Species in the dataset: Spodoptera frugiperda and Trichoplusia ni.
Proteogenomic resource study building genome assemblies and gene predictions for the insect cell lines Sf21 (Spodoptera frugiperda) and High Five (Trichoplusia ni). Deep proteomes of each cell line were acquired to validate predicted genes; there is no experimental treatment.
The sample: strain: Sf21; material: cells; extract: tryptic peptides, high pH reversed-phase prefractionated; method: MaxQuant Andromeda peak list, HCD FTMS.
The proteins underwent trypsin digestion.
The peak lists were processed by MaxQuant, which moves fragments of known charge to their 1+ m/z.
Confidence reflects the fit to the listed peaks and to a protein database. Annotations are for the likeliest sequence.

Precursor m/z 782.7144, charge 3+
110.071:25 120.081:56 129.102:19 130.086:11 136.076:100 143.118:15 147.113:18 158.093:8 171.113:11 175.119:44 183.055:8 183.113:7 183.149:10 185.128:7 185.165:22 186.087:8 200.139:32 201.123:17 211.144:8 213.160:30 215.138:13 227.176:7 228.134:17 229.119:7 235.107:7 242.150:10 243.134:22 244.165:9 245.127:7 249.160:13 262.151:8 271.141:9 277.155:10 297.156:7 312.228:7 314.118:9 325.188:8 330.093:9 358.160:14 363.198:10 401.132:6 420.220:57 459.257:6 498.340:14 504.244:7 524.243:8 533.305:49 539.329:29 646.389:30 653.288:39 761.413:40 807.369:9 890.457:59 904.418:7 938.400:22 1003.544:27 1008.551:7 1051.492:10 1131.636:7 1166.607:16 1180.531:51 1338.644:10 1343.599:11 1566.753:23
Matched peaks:
- y1 +R, 175.12
- y2 +S, 262.15
- y3 +T, 363.20
- y4 +G, 420.22
- y5 +I, 533.31
- y6 +I, 646.39
- y7 +D, 761.41
- y8 +E, 890.46
- y9 +L, 1003.54
- y10 +Y, 1166.61
- b2 +AV, 171.11
- b5 +SEH, 524.24
- b6 +E, 653.29
- b8 +PG, 807.37
- b9 +M, 938.40
- b10 +L, 1051.49
- b11 +E, 1180.53
- b12 +Y, 1343.60
- y1-NH3, 158.09
- y2-NH3, 245.13
- a2, 143.12
- internal DI-CO, 201.12
- internal LE-CO, 215.14
- internal II, 227.18
- internal DI, 229.12
- internal LE, 243.13
- internal YL-CO, 249.16
- internal YL, 277.16
- internal LED, 358.16
- H immonium, 110.07
- Y immonium, 136.08
Top hit: AVSEHEPGMLEYLEDIIGTSR (0.99)
Theoretical neutral mass: 2345.1209 Da
Precursor error: +0.2 ppm
Intensity explained: 63%
Bonds covered: 16 of 20
Precursor neutral mass: 2345.121 Da
Residues whose order the peaks leave open: A1-V2, S3-H5, P7-G8